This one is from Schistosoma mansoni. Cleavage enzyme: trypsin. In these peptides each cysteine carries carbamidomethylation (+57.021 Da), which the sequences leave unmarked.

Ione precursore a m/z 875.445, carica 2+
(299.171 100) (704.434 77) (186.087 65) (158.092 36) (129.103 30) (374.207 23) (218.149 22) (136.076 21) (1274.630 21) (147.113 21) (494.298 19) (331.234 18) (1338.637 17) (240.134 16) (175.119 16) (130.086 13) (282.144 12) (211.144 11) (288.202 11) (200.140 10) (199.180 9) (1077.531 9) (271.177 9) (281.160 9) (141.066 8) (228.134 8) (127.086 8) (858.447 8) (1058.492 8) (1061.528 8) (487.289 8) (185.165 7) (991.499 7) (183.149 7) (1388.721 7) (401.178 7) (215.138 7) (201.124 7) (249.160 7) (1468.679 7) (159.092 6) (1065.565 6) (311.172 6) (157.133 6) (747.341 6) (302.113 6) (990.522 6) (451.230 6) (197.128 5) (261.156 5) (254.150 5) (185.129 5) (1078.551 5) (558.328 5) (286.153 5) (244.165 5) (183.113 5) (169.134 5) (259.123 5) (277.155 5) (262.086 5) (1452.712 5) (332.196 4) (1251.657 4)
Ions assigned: 147.113 (y1 +K) | 218.149 (y2 +A) | 331.234 (y3 +I) | 494.298 (y4 +Y) | 704.434 (y6 +PL) | 990.522 (y9 +GND) | 1338.637 (y13) | 186.087 (b2 +NA) | 299.171 (b3 +I) | 129.103 (y1-H2O) | 130.086 (y1-NH3) | 200.140 (y2-H2O) | 201.124 (y2-NH3) | 1274.630 (y13-CH4SO) | 281.160 (b3-H2O) | 282.144 (b3-NH3) | 158.092 (a2) | 271.177 (a3) | 157.133 (internal AI-CO) | 183.149 (internal PL-CO) | 185.129 (internal AI) | 211.144 (internal PL) | 228.134 (internal IGG) | 249.160 (internal LY-CO) | 262.086 (internal GGM[Oxidation]) | 277.155 (internal LY) | 374.207 (internal PLY) | 487.289 (internal PLYI) | 558.328 (internal PLYIA) | 136.076 (imm(Y))
Match: NAIIGGM[Oxidation]SGNDPLYIAK
ID confidence: very high, 99%
Modifications: oxidation on M7; Formula: C76H124N20O25S; Monoisotopic mass: 1748.8767 Da; Explained intensity: 71%; Cleavages seen: 9 of 16; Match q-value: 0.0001; Protein: DUF3421 domain-containing protein (A0A5K4FBP2); Protein positions: 97-113; Stretches of unproven order: N1-A2, G5-S8, G9-D11, P12-L13